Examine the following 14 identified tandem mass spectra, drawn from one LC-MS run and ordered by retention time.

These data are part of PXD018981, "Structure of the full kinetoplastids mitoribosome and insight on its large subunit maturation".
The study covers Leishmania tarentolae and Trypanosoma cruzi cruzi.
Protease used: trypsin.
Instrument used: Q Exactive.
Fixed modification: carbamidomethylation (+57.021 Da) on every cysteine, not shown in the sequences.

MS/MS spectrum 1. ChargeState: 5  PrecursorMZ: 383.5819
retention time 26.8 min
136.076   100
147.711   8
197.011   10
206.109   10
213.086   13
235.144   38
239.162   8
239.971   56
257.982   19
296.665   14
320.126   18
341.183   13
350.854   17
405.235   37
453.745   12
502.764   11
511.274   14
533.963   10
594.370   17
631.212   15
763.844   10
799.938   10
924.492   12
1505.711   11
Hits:
* YVGHSM(+15.99)SDPDSQYRKK [good]
Error: -0.3 ppm
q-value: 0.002
Peak identities:
136.076   100 [immonium Y]
147.711   8 [unknown]
197.011   10 [unknown]
206.109   10 [unknown]
213.086   13 [int(DP)]
235.144   38 [a2]
239.162   8 [unknown]
239.971   56 [unknown]
257.982   19 [unknown]
296.665   14 [unknown]
320.126   18 [unknown]
341.183   13 [y8+++]
350.854   17 [unknown]
405.235   37 [y6++]
453.745   12 [y7-H2O++]
502.764   11 [y8-NH3++]
511.274   14 [y8++]
533.963   10 [unknown]
594.370   17 [y4]
631.212   15 [unknown]
763.844   10 [unknown]
799.938   10 [unknown]
924.492   12 [y7]
1505.711   11 [unknown]

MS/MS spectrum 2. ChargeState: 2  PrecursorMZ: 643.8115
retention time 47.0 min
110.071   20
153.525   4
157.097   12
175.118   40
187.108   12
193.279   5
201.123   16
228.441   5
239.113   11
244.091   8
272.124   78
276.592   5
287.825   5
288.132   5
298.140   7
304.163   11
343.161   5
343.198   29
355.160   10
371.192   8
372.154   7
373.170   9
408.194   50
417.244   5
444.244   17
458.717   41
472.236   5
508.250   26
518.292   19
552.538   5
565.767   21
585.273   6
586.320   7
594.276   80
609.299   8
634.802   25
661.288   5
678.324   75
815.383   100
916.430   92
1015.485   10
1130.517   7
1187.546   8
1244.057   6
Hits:
* VGDVTHCTLER [firm]
Error: -0.0 ppm
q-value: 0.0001
Peak identities:
110.071   20 [immonium H]
153.525   4 [unknown]
157.097   12 [b2]
175.118   40 [y1]
187.108   12 [unknown]
193.279   5 [unknown]
201.123   16 [int(VT)]
228.441   5 [unknown]
239.113   11 [int(TH)]
244.091   8 [unknown]
272.124   78 [b3]
276.592   5 [unknown]
287.825   5 [unknown]
288.132   5 [unknown]
298.140   7 [unknown]
304.163   11 [y2]
343.161   5 [unknown]
343.198   29 [a4]
355.160   10 [unknown]
371.192   8 [b4]
372.154   7 [unknown]
373.170   9 [int(GDVT)]
408.194   50 [y6++]
417.244   5 [y3]
444.244   17 [a5]
458.717   41 [y7++]
472.236   5 [b5]
508.250   26 [y8++]
518.292   19 [y4]
552.538   5 [unknown]
565.767   21 [y9++]
585.273   6 [y10-H2O++]
586.320   7 [unknown]
594.276   80 [y10++]
609.299   8 [b6]
634.802   25 [prec-H2O++]
661.288   5 [unknown]
678.324   75 [y5]
815.383   100 [y6]
916.430   92 [y7]
1015.485   10 [unknown]
1130.517   7 [y9]
1187.546   8 [y10]
1244.057   6 [unknown]

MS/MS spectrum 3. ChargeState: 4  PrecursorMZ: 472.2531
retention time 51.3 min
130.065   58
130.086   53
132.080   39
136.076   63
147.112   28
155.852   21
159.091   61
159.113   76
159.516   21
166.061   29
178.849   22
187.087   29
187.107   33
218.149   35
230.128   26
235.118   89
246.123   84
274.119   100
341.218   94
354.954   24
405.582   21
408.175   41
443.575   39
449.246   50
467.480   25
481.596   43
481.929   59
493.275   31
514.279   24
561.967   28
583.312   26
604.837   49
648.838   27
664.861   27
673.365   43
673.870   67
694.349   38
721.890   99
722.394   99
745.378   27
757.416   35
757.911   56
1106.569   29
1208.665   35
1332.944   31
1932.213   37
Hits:
* VSWAPHTTEKKQGAFAK [firm]
Error: -0.7 ppm
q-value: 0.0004
Protein: Uncharacterized protein (C3747_18g1345c, A0A2V2XAL5)
Peak identities:
130.065   58 [unknown]
130.086   53 [y1-NH3]
132.080   39 [unknown]
136.076   63 [unknown]
147.112   28 [y1]
155.852   21 [unknown]
159.091   61 [immonium W]
159.113   76 [a2]
159.516   21 [unknown]
166.061   29 [unknown]
178.849   22 [unknown]
187.087   29 [unknown]
187.107   33 [b2]
218.149   35 [y2]
230.128   26 [unknown]
235.118   89 [unknown]
246.123   84 [unknown]
274.119   100 [unknown]
341.218   94 [unknown]
354.954   24 [unknown]
405.582   21 [unknown]
408.175   41 [unknown]
443.575   39 [unknown]
449.246   50 [y12+++]
467.480   25 [unknown]
481.596   43 [y13+++]
481.929   59 [y13+++ M+1]
493.275   31 [y5]
514.279   24 [unknown]
561.967   28 [unknown]
583.312   26 [unknown]
604.837   49 [y11++]
648.838   27 [unknown]
664.861   27 [unknown]
673.365   43 [y12++]
673.870   67 [y12++ M+1]
694.349   38 [int(PHTTEK)]
721.890   99 [y13++]
722.394   99 [y13++ M+1]
745.378   27 [unknown]
757.416   35 [y14++]
757.911   56 [unknown]
1106.569   29 [unknown]
1208.665   35 [y11]
1332.944   31 [unknown]
1932.213   37 [unknown]

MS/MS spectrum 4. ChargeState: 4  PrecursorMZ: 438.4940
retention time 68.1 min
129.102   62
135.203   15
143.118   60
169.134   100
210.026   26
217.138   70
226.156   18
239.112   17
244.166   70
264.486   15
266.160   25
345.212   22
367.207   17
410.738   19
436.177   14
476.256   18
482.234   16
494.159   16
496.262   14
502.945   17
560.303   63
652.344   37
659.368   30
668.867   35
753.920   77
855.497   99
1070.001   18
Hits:
* IMGLDTHKPVVSQTPK [good]
Error: +1.2 ppm
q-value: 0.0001
Protein: Uncharacterized protein (C3747_85g174, A0A2V2WKL6)
Peak identities:
129.102   62 [y1-H2O]
135.203   15 [unknown]
143.118   60 [unknown]
169.134   100 [unknown]
210.026   26 [unknown]
217.138   70 [a2]
226.156   18 [y2-H2O]
239.112   17 [int(TH)]
244.166   70 [y2]
264.486   15 [unknown]
266.160   25 [int(HK)]
345.212   22 [y3]
367.207   17 [int(THK)]
410.738   19 [unknown]
436.177   14 [unknown]
476.256   18 [unknown]
482.234   16 [int(DTHK)]
494.159   16 [unknown]
496.262   14 [unknown]
502.945   17 [y14+++]
560.303   63 [y5]
652.344   37 [unknown]
659.368   30 [y6]
668.867   35 [y12++]
753.920   77 [y14++]
855.497   99 [y8]
1070.001   18 [unknown]

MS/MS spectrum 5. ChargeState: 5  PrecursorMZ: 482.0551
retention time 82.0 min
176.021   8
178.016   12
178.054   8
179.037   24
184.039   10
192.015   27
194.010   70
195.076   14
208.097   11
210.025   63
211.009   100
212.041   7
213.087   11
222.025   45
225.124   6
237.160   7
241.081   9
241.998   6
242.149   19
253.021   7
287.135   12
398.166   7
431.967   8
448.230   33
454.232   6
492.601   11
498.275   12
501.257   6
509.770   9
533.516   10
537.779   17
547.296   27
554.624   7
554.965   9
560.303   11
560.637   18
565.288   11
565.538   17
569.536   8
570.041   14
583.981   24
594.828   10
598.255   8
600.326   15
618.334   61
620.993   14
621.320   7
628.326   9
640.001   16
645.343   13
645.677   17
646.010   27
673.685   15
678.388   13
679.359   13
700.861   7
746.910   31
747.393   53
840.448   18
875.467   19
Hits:
* LQETGQAWHRPINKEAVSRW [firm]
Error: +1.6 ppm
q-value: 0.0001
Peak identities:
176.021   8 [unknown]
178.016   12 [unknown]
178.054   8 [unknown]
179.037   24 [unknown]
184.039   10 [unknown]
192.015   27 [unknown]
194.010   70 [unknown]
195.076   14 [unknown]
208.097   11 [unknown]
210.025   63 [unknown]
211.009   100 [unknown]
212.041   7 [unknown]
213.087   11 [unknown]
222.025   45 [unknown]
225.124   6 [b2-NH3]
237.160   7 [unknown]
241.081   9 [unknown]
241.998   6 [unknown]
242.149   19 [b2]
253.021   7 [unknown]
287.135   12 [int(TGQ)]
398.166   7 [unknown]
431.967   8 [unknown]
448.230   33 [y3]
454.232   6 [b4-H2O]
492.601   11 [unknown]
498.275   12 [y12+++]
501.257   6 [unknown]
509.770   9 [unknown]
533.516   10 [unknown]
537.779   17 [unknown]
547.296   27 [y4]
554.624   7 [unknown]
554.965   9 [unknown]
560.303   11 [y13+++]
560.637   18 [y13+++ M+1]
565.288   11 [unknown]
565.538   17 [unknown]
569.536   8 [unknown]
570.041   14 [unknown]
583.981   24 [y14+++]
594.828   10 [unknown]
598.255   8 [unknown]
600.326   15 [y10++]
618.334   61 [y5]
620.993   14 [unknown]
621.320   7 [unknown]
628.326   9 [unknown]
640.001   16 [unknown]
645.343   13 [unknown]
645.677   17 [y16+++]
646.010   27 [y16+++ M+1]
673.685   15 [unknown]
678.388   13 [y11++]
679.359   13 [y17+++]
700.861   7 [b12-NH3++]
746.910   31 [y12++]
747.393   53 [unknown]
840.448   18 [unknown]
875.467   19 [y7]

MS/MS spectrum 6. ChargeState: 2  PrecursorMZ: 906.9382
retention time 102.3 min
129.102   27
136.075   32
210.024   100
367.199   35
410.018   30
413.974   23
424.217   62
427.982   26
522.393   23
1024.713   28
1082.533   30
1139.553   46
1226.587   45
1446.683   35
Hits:
* (-17.03)-QAALGYSGPTHAFAEGPR [good]
Error: +1.5 ppm
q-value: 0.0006
Peak identities:
129.102   27 [unknown]
136.075   32 [immonium Y]
210.024   100 [unknown]
367.199   35 [b4]
410.018   30 [unknown]
413.974   23 [unknown]
424.217   62 [b5]
427.982   26 [unknown]
522.393   23 [unknown]
1024.713   28 [unknown]
1082.533   30 [y10]
1139.553   46 [y11]
1226.587   45 [y12]
1446.683   35 [y14]

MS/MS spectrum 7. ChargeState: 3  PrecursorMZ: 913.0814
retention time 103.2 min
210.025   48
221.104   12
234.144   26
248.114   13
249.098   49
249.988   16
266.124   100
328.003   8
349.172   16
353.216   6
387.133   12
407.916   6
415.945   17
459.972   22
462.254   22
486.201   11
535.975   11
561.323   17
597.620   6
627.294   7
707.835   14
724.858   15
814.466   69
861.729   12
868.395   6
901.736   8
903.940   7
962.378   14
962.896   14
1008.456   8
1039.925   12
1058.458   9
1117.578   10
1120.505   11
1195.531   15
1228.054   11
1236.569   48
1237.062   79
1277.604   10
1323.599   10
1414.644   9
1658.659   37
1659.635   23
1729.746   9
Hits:
* HQPCEVSGLWEHCTSDPGVVLDSK [good]
Error: -1.8 ppm
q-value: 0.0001
Peak identities:
210.025   48 [unknown]
221.104   12 [unknown]
234.144   26 [y2]
248.114   13 [b2-H2O]
249.098   49 [b2-NH3]
249.988   16 [unknown]
266.124   100 [b2]
328.003   8 [unknown]
349.172   16 [y3]
353.216   6 [int(PGVV)]
387.133   12 [int(PCE)]
407.916   6 [unknown]
415.945   17 [unknown]
459.972   22 [unknown]
462.254   22 [y4]
486.201   11 [int(PCEV)]
535.975   11 [unknown]
561.323   17 [y5]
597.620   6 [unknown]
627.294   7 [unknown]
707.835   14 [y13++]
724.858   15 [unknown]
814.466   69 [y8]
861.729   12 [unknown]
868.395   6 [unknown]
901.736   8 [unknown]
903.940   7 [unknown]
962.378   14 [unknown]
962.896   14 [unknown]
1008.456   8 [b9]
1039.925   12 [unknown]
1058.458   9 [unknown]
1117.578   10 [y11]
1120.505   11 [unknown]
1195.531   15 [unknown]
1228.054   11 [y22-NH3++]
1236.569   48 [y22++]
1237.062   79 [y22++ M+1]
1277.604   10 [y12]
1323.599   10 [unknown]
1414.644   9 [unknown]
1658.659   37 [unknown]
1659.635   23 [unknown]
1729.746   9 [unknown]

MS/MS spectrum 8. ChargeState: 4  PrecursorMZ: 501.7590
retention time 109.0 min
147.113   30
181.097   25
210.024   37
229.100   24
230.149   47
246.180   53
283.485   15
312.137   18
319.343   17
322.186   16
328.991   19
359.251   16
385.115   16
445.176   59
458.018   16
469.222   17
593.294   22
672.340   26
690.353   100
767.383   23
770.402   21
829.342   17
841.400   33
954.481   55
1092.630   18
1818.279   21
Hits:
* TKPSKPWNMLMPTMDVK [good]
Error: +1.3 ppm
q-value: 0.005
Peak identities:
147.113   30 [y1]
181.097   25 [unknown]
210.024   37 [unknown]
229.100   24 [unknown]
230.149   47 [b2]
246.180   53 [y2]
283.485   15 [unknown]
312.137   18 [unknown]
319.343   17 [unknown]
322.186   16 [unknown]
328.991   19 [unknown]
359.251   16 [unknown]
385.115   16 [unknown]
445.176   59 [int(PTMD)]
458.018   16 [unknown]
469.222   17 [unknown]
593.294   22 [y5]
672.340   26 [y6-H2O]
690.353   100 [y6]
767.383   23 [unknown]
770.402   21 [unknown]
829.342   17 [unknown]
841.400   33 [unknown]
954.481   55 [unknown]
1092.630   18 [unknown]
1818.279   21 [unknown]

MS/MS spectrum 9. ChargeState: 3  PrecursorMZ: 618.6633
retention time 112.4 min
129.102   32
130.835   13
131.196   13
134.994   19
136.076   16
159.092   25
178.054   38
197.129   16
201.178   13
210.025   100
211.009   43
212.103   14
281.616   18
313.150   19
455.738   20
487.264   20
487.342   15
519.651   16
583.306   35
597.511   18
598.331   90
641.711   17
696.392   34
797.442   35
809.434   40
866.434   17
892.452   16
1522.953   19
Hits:
* NVRLDPNTFTLYATTK [good]
Error: -0.1 ppm
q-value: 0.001
Peak identities:
129.102   32 [y1-H2O]
130.835   13 [unknown]
131.196   13 [unknown]
134.994   19 [unknown]
136.076   16 [immonium Y]
159.092   25 [unknown]
178.054   38 [unknown]
197.129   16 [unknown]
201.178   13 [unknown]
210.025   100 [unknown]
211.009   43 [unknown]
212.103   14 [unknown]
281.616   18 [unknown]
313.150   19 [int(PNT)]
455.738   20 [b8++]
487.264   20 [unknown]
487.342   15 [unknown]
519.651   16 [unknown]
583.306   35 [y5]
597.511   18 [unknown]
598.331   90 [b5]
641.711   17 [unknown]
696.392   34 [y6]
797.442   35 [y7]
809.434   40 [b7]
866.434   17 [unknown]
892.452   16 [b8-H2O]
1522.953   19 [unknown]

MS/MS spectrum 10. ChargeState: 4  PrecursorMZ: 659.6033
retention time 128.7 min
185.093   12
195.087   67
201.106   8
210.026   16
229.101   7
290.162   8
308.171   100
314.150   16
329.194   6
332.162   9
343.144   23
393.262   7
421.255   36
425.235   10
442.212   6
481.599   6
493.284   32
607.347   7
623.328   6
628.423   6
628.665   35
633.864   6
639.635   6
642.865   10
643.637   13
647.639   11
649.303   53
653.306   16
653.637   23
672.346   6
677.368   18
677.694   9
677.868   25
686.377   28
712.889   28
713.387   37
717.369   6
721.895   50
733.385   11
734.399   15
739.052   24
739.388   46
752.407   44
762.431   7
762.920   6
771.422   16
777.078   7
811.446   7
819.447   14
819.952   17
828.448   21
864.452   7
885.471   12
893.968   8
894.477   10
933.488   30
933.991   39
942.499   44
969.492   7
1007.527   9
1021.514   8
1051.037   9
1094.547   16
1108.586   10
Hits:
* GHLLPSFPMNVASAIDGRAQELRR [firm]
Error: +1.1 ppm
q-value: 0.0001
Peak identities:
185.093   12 [int(PS)]
195.087   67 [b2]
201.106   8 [int(PM-CO)]
210.026   16 [unknown]
229.101   7 [int(PM)]
290.162   8 [b3-H2O]
308.171   100 [b3]
314.150   16 [int(PSF-H2O)]
329.194   6 [y8+++]
332.162   9 [int(PSF)]
343.144   23 [int(PMN)]
393.262   7 [a4]
421.255   36 [b4]
425.235   10 [b8++]
442.212   6 [int(PMNV)]
481.599   6 [y13+++]
493.284   32 [y8++]
607.347   7 [y10++]
623.328   6 [unknown]
628.423   6 [unknown]
628.665   35 [y17+++]
633.864   6 [y11-H2O++]
639.635   6 [unknown]
642.865   10 [y11++]
643.637   13 [unknown]
647.639   11 [unknown]
649.303   53 [unknown]
653.306   16 [unknown]
653.637   23 [unknown]
672.346   6 [unknown]
677.368   18 [y12-H2O++]
677.694   9 [y18+++]
677.868   25 [y12-NH3++]
686.377   28 [y12++]
712.889   28 [y13-H2O++]
713.387   37 [y13-NH3++]
717.369   6 [unknown]
721.895   50 [y13++]
733.385   11 [unknown]
734.399   15 [b7-H2O]
739.052   24 [y20+++]
739.388   46 [y20+++ M+1]
752.407   44 [b7]
762.431   7 [y14-H2O++]
762.920   6 [y14-NH3++]
771.422   16 [y14++]
777.078   7 [unknown]
811.446   7 [unknown]
819.447   14 [y15-H2O++]
819.952   17 [y15-H2O++ M+1]
828.448   21 [y15++]
864.452   7 [unknown]
885.471   12 [unknown]
893.968   8 [y16++]
894.477   10 [y16++ M+1]
933.488   30 [y17-H2O++]
933.991   39 [y17-NH3++]
942.499   44 [y17++]
969.492   7 [unknown]
1007.527   9 [y18-NH3++]
1021.514   8 [unknown]
1051.037   9 [y19-NH3++]
1094.547   16 [b10]
1108.586   10 [unknown]

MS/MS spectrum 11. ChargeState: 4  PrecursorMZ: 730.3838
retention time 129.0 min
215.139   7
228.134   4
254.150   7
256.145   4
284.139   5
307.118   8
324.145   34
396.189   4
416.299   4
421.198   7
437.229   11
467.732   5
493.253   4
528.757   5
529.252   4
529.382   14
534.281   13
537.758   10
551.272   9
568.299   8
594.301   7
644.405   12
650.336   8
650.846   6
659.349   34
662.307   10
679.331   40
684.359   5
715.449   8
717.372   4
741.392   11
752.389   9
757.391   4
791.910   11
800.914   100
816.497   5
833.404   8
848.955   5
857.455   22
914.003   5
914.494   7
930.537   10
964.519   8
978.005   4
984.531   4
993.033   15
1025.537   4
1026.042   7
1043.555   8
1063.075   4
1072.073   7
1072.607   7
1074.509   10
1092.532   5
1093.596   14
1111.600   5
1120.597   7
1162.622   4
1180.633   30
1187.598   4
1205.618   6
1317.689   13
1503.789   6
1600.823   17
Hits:
* WHLNQPGTGTLLPWHSYNTADLLKR [firm]
Error: +2.5 ppm
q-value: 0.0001
Peak identities:
215.139   7 [int(TL)]
228.134   4 [int(LN)]
254.150   7 [unknown]
256.145   4 [int(PW-CO)]
284.139   5 [int(PW)]
307.118   8 [unknown]
324.145   34 [b2]
396.189   4 [unknown]
416.299   4 [y3]
421.198   7 [int(PWH)]
437.229   11 [b3]
467.732   5 [b8++]
493.253   4 [int(HLNQ)]
528.757   5 [unknown]
529.252   4 [unknown]
529.382   14 [y4]
534.281   13 [y13+++]
537.758   10 [b10-H2O++]
551.272   9 [b4]
568.299   8 [unknown]
594.301   7 [b11-H2O++]
644.405   12 [y5]
650.336   8 [y11-H2O++]
650.846   6 [b12-H2O++]
659.349   34 [y11++]
662.307   10 [b5-NH3]
679.331   40 [b5]
684.359   5 [unknown]
715.449   8 [y6]
717.372   4 [unknown]
741.392   11 [unknown]
752.389   9 [y12++]
757.391   4 [unknown]
791.910   11 [y13-H2O++]
800.914   100 [y13++]
816.497   5 [y7]
833.404   8 [b7]
848.955   5 [y14-NH3++]
857.455   22 [y14++]
914.003   5 [y15++]
914.494   7 [unknown]
930.537   10 [y8]
964.519   8 [y16++]
978.005   4 [unknown]
984.531   4 [y17-NH3++]
993.033   15 [y17++]
1025.537   4 [unknown]
1026.042   7 [unknown]
1043.555   8 [y18++]
1063.075   4 [y19-H2O++]
1072.073   7 [y19++]
1072.607   7 [unknown]
1074.509   10 [b10-H2O]
1092.532   5 [b10]
1093.596   14 [y9]
1111.600   5 [y20-H2O++]
1120.597   7 [y20++]
1162.622   4 [y10-H2O]
1180.633   30 [y10]
1187.598   4 [b11-H2O]
1205.618   6 [b11]
1317.689   13 [y11]
1503.789   6 [y12]
1600.823   17 [y13]

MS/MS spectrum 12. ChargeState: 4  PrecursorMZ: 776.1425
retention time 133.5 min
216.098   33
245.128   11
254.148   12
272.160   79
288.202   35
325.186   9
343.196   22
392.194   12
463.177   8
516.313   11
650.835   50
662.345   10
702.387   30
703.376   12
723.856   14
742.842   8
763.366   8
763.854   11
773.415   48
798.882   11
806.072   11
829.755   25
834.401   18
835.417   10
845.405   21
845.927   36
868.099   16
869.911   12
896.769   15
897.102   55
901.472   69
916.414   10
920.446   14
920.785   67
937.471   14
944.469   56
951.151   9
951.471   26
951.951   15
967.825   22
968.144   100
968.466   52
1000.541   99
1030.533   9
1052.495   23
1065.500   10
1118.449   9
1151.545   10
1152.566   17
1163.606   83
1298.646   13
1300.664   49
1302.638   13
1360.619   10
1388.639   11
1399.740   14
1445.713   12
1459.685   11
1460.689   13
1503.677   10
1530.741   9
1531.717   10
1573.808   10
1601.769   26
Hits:
* SLAAASDAGMGDRDIATVVHYVQAGEVELR [good]
Error: +5.2 ppm
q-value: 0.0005
Peak identities:
216.098   33 [unknown]
245.128   11 [unknown]
254.148   12 [b3-H2O]
272.160   79 [b3]
288.202   35 [y2]
325.186   9 [b4-H2O]
343.196   22 [b4]
392.194   12 [unknown]
463.177   8 [unknown]
516.313   11 [y4]
650.835   50 [y11++]
662.345   10 [unknown]
702.387   30 [unknown]
703.376   12 [unknown]
723.856   14 [unknown]
742.842   8 [b16-H2O++]
763.366   8 [unknown]
763.854   11 [unknown]
773.415   48 [y7]
798.882   11 [unknown]
806.072   11 [unknown]
829.755   25 [unknown]
834.401   18 [unknown]
835.417   10 [unknown]
845.405   21 [unknown]
845.927   36 [unknown]
868.099   16 [unknown]
869.911   12 [unknown]
896.769   15 [y25+++]
897.102   55 [unknown]
901.472   69 [y8]
916.414   10 [unknown]
920.446   14 [y26+++]
920.785   67 [unknown]
937.471   14 [unknown]
944.469   56 [unknown]
951.151   9 [unknown]
951.471   26 [unknown]
951.951   15 [unknown]
967.825   22 [unknown]
968.144   100 [unknown]
968.466   52 [unknown]
1000.541   99 [y9]
1030.533   9 [unknown]
1052.495   23 [unknown]
1065.500   10 [unknown]
1118.449   9 [unknown]
1151.545   10 [unknown]
1152.566   17 [unknown]
1163.606   83 [y10]
1298.646   13 [unknown]
1300.664   49 [y11]
1302.638   13 [unknown]
1360.619   10 [unknown]
1388.639   11 [unknown]
1399.740   14 [y12]
1445.713   12 [unknown]
1459.685   11 [unknown]
1460.689   13 [unknown]
1503.677   10 [unknown]
1530.741   9 [unknown]
1531.717   10 [unknown]
1573.808   10 [unknown]
1601.769   26 [unknown]

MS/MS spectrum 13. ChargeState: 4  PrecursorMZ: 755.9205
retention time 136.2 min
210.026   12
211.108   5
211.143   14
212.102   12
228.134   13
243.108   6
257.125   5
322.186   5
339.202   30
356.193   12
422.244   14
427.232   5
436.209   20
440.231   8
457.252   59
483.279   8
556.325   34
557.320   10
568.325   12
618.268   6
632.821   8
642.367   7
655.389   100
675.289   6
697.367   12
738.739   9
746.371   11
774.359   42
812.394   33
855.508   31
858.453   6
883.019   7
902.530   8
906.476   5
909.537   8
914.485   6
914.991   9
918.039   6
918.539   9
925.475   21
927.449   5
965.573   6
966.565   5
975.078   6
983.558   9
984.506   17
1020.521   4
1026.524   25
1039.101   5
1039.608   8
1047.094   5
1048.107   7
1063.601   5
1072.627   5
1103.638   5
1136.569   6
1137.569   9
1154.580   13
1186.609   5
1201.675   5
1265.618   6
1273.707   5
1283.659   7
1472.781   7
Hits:
* LNQAEAEGIFLAGRPFIPLQTVVVPQGR [good]
Error: -2.6 ppm
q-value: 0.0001
Protein: Putative 50S ribosomal protein L16 (C3747_101g14, A0A2V2X0U1)
Peak identities:
210.026   12 [unknown]
211.108   5 [b2-NH3]
211.143   14 [int(IP)]
212.102   12 [unknown]
228.134   13 [b2]
243.108   6 [int(NQ)]
257.125   5 [unknown]
322.186   5 [unknown]
339.202   30 [int(PLQ)]
356.193   12 [b3]
422.244   14 [unknown]
427.232   5 [b4]
436.209   20 [unknown]
440.231   8 [y4-NH3]
457.252   59 [y4]
483.279   8 [y9-H2O++]
556.325   34 [y5]
557.320   10 [unknown]
568.325   12 [unknown]
618.268   6 [unknown]
632.821   8 [unknown]
642.367   7 [unknown]
655.389   100 [y6]
675.289   6 [unknown]
697.367   12 [unknown]
738.739   9 [unknown]
746.371   11 [unknown]
774.359   42 [unknown]
812.394   33 [unknown]
855.508   31 [y8]
858.453   6 [unknown]
883.019   7 [unknown]
902.530   8 [unknown]
906.476   5 [unknown]
909.537   8 [y17-NH3++]
914.485   6 [b17++]
914.991   9 [b17++ M+1]
918.039   6 [y17++]
918.539   9 [y17++ M+1]
925.475   21 [unknown]
927.449   5 [unknown]
965.573   6 [y18-H2O++]
966.565   5 [unknown]
975.078   6 [unknown]
983.558   9 [y9]
984.506   17 [unknown]
1020.521   4 [unknown]
1026.524   25 [unknown]
1039.101   5 [y19-H2O++]
1039.608   8 [y19-NH3++]
1047.094   5 [unknown]
1048.107   7 [y19++]
1063.601   5 [unknown]
1072.627   5 [unknown]
1103.638   5 [unknown]
1136.569   6 [unknown]
1137.569   9 [unknown]
1154.580   13 [unknown]
1186.609   5 [b11]
1201.675   5 [unknown]
1265.618   6 [unknown]
1273.707   5 [b24-H2O++]
1283.659   7 [unknown]
1472.781   7 [unknown]

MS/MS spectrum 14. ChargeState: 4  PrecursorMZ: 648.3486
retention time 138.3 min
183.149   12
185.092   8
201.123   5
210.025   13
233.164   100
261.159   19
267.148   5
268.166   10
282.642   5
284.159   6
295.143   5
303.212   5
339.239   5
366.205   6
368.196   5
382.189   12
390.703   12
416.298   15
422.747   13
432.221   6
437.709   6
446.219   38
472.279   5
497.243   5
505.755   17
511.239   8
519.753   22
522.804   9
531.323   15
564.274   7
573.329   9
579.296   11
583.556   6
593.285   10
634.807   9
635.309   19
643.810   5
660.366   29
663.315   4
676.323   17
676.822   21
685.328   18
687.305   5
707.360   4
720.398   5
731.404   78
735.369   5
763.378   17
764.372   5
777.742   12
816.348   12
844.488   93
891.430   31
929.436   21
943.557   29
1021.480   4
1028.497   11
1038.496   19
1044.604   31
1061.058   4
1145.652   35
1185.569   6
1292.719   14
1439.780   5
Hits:
* FLPLSHEAQQFFTTVLAEDLKR [firm]
Error: +2.4 ppm
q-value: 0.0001
Peak identities:
183.149   12 [unknown]
185.092   8 [unknown]
201.123   5 [int(LS)]
210.025   13 [unknown]
233.164   100 [a2]
261.159   19 [b2]
267.148   5 [int(FF-CO)]
268.166   10 [unknown]
282.642   5 [unknown]
284.159   6 [unknown]
295.143   5 [int(FF)]
303.212   5 [y2]
339.239   5 [unknown]
366.205   6 [y6++]
368.196   5 [unknown]
382.189   12 [unknown]
390.703   12 [unknown]
416.298   15 [y3]
422.747   13 [y7++]
432.221   6 [unknown]
437.709   6 [unknown]
446.219   38 [unknown]
472.279   5 [y8++]
497.243   5 [unknown]
505.755   17 [unknown]
511.239   8 [unknown]
519.753   22 [unknown]
522.804   9 [y9++]
531.323   15 [y4]
564.274   7 [int(PLSHE)]
573.329   9 [y10++]
579.296   11 [unknown]
583.556   6 [unknown]
593.285   10 [unknown]
634.807   9 [unknown]
635.309   19 [int(PLSHEA)]
643.810   5 [unknown]
660.366   29 [y5]
663.315   4 [unknown]
676.323   17 [unknown]
676.822   21 [unknown]
685.328   18 [unknown]
687.305   5 [unknown]
707.360   4 [y18+++]
720.398   5 [y12++]
731.404   78 [y6]
735.369   5 [unknown]
763.378   17 [unknown]
764.372   5 [unknown]
777.742   12 [unknown]
816.348   12 [unknown]
844.488   93 [y7]
891.430   31 [unknown]
929.436   21 [unknown]
943.557   29 [y8]
1021.480   4 [unknown]
1028.497   11 [unknown]
1038.496   19 [unknown]
1044.604   31 [y9]
1061.058   4 [unknown]
1145.652   35 [y10]
1185.569   6 [unknown]
1292.719   14 [y11]
1439.780   5 [y12]